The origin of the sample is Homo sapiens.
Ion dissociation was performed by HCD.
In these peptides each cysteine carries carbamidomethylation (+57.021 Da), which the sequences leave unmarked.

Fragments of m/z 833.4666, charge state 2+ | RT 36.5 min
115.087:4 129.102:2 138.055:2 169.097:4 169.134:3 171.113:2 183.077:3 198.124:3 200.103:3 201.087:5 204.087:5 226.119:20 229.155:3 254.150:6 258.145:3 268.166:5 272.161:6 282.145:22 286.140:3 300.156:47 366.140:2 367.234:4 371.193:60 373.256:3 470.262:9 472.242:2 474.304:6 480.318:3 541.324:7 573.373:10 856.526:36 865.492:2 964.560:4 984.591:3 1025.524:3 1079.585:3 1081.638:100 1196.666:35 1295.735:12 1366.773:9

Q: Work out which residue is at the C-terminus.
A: Valine (V).

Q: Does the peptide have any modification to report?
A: Yes. The peptide carries the following: acetylation on the N-terminus.

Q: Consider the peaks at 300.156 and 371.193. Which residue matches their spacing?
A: The spacing of 71.037 matches alanine (A), whose residue mass is 71.037.

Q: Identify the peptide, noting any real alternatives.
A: (ac)-ASVAVDPQPSVVTRVV (99%)

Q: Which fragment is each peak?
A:
m/z 171.113: internal VA
m/z 183.077: b2-H2O
m/z 198.124: internal PQ-CO
m/z 201.087: b2
m/z 226.119: internal PQ
m/z 258.145: internal SVA
m/z 272.161: a3
m/z 282.145: b3-H2O
m/z 286.140: internal AVD
m/z 300.156: b3
m/z 371.193: b4
m/z 373.256: y3
m/z 470.262: b5
m/z 474.304: y4
m/z 541.324: y10^2+
m/z 573.373: y5
m/z 856.526: y8
m/z 984.591: y9
m/z 1081.638: y10
m/z 1196.666: y11
m/z 1295.735: y12
m/z 1366.773: y13